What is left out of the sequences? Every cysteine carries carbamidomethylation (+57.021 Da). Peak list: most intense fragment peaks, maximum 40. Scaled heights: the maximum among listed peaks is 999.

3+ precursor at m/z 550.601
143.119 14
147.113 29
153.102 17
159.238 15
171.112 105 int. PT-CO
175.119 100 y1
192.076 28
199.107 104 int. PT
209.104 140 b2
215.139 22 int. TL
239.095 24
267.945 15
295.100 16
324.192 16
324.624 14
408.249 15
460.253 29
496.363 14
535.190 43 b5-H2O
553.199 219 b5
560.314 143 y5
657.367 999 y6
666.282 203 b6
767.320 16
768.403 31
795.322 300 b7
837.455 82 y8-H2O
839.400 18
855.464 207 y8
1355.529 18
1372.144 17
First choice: AHNDDLEPTPGNTLR
Estimated confidence: firm
Modified residues: none | Intensity explained: 89% | Cleavages seen: 7 of 14 | Protein: DNA-directed RNA polymerase II subunit RPB1 (ama-1, P16356) | Taxon: Caenorhabditis elegans | Observed mass: 1648.781 Da | Stretches of unproven order: A1-H2, N3-D5, P8-T9, G11-L14

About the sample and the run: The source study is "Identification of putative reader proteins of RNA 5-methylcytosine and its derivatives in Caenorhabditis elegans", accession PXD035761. Taxonomy: Caenorhabditis elegans. Recorded for this sample: material: whole worm lysate, RNA bait pulldown; time: gravid adult; medium: NGM plates with E. coli HB101. Digested with trypsin. MS used: Q Exactive. Where isotope peaks gave a fragment's charge, it was converted to its singly charged m/z.